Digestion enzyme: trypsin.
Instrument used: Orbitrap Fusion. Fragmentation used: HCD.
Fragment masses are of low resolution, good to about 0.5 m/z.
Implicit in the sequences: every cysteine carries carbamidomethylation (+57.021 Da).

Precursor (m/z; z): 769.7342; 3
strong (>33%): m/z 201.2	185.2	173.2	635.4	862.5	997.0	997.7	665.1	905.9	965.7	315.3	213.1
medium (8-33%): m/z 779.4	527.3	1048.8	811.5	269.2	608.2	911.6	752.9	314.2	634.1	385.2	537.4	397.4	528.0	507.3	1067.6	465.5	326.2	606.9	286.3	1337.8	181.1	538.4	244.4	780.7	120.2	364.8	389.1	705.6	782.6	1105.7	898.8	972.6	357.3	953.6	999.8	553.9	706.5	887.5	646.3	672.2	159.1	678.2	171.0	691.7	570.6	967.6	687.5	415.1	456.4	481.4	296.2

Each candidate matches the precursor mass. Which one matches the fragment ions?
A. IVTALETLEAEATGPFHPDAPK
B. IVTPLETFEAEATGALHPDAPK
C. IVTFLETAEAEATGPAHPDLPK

Option A, IVTALETLEAEATGPFHPDAPK.

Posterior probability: 99%
Marked peaks:
315.3 → y3
527.3 → y5
811.5 → y7
965.7 → y9
634.1 → y12^2
1337.8 → y13
905.9 → y17^2
997.7 → y19^2
213.1 → b2
314.2 → b3
385.2 → b4
672.2 → b13^2
997.0 → b19^2
296.2 → b3-18
185.2 → a2
286.3 → a3
120.2 → immonium F